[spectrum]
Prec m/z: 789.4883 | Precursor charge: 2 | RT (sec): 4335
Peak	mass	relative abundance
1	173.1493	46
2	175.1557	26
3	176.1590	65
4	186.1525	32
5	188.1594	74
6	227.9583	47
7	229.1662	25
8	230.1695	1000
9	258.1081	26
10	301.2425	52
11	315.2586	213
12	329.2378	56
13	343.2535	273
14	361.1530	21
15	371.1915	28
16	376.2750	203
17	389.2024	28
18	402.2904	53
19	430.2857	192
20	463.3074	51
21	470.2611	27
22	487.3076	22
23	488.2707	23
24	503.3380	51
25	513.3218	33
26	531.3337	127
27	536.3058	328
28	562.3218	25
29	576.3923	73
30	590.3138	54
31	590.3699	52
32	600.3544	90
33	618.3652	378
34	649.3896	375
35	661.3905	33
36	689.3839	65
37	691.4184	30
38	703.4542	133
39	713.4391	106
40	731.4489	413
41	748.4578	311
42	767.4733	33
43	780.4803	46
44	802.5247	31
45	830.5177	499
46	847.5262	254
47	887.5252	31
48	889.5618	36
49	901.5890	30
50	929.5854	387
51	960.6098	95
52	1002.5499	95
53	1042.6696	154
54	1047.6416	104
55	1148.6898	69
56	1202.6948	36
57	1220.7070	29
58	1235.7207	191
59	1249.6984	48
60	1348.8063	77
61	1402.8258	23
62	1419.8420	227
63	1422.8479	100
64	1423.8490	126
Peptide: [+229.1629]-LSTSIVVLC[+57.0215]K[+229.1629]
Match probability: 99%
Modified residues: a TMT 6/10/11-plex tag on the N-terminus, carbamidomethylation on C9 and a TMT 6/10/11-plex tag on K10; Chemical formula: C65[13C]8H130N14[15N]2O19S; Monoisotopic mass: 1576.9628 Da; Precursor error: -0.5 ppm; Cleavages seen: 9 of 9; Protein: Discs overgrown protein kinase (dco, O76324); Location: 233-242; Species: Drosophila melanogaster; Order not shown by the fragments: none
Peak assignments:
- 376.28: y1
- 536.31: y2
- 649.39: y3
- 748.46: y4
- 847.53: y5
- 960.61: y6
- 1047.64: y7
- 1148.69: y8
- 1235.72: y9
- 343.25: b1
- 430.29: b2
- 531.33: b3
- 618.37: b4
- 731.45: b5
- 830.52: b6
- 929.59: b7
- 1042.67: b8
- 1202.69: b9
- 513.32: b3-18
- 600.35: b4-18
- 713.44: b5-18
- 315.26: a1
- 402.29: a2
- 503.34: a3
- 590.37: a4
- 703.45: a5
- 802.52: a6
- 901.59: a7
- 780.48: prec-18^2
- 389.20: internal STSI
- 230.17: intact tag

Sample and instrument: The sample was sourced from Drosophila melanogaster. The sample: material: embryos; time: 18-24 h after egg laying; extract: anti-HA immunoprecipitation; mixed conditions: BRWD3-HA IP and Oregon-R control IP, 3 replicates each. The digestion used trypsin. Instrument = Orbitrap Fusion; fragmentation = HCD.